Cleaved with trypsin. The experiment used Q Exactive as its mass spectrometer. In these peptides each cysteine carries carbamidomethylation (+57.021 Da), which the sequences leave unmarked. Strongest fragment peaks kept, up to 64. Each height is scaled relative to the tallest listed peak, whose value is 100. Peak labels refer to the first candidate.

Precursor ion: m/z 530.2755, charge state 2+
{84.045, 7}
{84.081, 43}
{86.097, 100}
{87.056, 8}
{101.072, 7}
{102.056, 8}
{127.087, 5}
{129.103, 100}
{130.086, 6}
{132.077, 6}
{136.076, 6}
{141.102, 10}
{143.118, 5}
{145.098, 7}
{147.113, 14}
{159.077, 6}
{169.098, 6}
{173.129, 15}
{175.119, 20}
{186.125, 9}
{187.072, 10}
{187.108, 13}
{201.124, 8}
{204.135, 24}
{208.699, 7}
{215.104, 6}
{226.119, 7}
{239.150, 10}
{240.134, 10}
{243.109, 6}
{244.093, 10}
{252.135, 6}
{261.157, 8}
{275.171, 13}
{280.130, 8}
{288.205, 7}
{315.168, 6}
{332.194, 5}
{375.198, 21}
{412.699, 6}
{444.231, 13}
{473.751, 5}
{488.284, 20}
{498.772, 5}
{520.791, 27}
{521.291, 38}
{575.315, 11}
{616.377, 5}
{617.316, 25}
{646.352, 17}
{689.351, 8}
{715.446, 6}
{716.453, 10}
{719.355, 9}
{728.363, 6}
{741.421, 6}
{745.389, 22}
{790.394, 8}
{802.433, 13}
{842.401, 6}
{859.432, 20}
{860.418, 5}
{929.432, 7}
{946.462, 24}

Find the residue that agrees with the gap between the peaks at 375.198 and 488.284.
Here the gap is 113.086, a match for leucine or isoleucine (L/I) with its residue mass of 113.084.

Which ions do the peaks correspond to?
y1 +R 175.119
y3 +AE 375.198
y4 +I 488.284
y6 +QE 745.389
y7 +N 859.432
y8 +S 946.462
b2 +LS 201.124
b3 +N 315.168
y6-NH3 728.363
y7-NH3 842.401
y8-NH3 929.432
a2 173.129
imm E-H2O 84.045
imm L/I 86.097
imm N 87.056
imm Q 101.072
imm E 102.056

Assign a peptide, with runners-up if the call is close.
LSNQEIAER (99%)